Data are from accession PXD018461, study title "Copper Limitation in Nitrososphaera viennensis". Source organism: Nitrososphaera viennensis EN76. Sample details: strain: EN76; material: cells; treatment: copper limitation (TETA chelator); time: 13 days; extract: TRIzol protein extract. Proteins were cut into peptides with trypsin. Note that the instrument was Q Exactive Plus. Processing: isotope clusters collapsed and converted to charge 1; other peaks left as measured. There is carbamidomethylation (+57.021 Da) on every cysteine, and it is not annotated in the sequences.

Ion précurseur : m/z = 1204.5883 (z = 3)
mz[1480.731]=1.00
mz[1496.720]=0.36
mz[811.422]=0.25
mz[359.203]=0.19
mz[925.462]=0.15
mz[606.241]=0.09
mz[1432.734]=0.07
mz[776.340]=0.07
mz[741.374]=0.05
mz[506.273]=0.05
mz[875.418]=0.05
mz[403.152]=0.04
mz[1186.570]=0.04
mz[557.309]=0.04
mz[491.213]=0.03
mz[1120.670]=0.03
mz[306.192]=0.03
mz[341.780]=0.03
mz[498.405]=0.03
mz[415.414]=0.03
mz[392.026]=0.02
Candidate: GVVGMLVNQEDVPYTEDGLVPDVM[Oxidation]INPHAFPSR
Certainty: 0.50
Runners-up: GVVGM[Oxidation]LVNQEDVPYTEDGLVPDVMINPHAFPSR - 0.10
Positional isomers that this scan does not fully resolve.
Observed mass: 3610.743 Da
Peak annotations (top candidate):
1496.720	y13
811.422	y7
359.203	y3
925.462	y8
606.241	internal PYTED
1432.734	y13-CH4SO
506.273	y4
557.309	b6
491.213	internal PYTE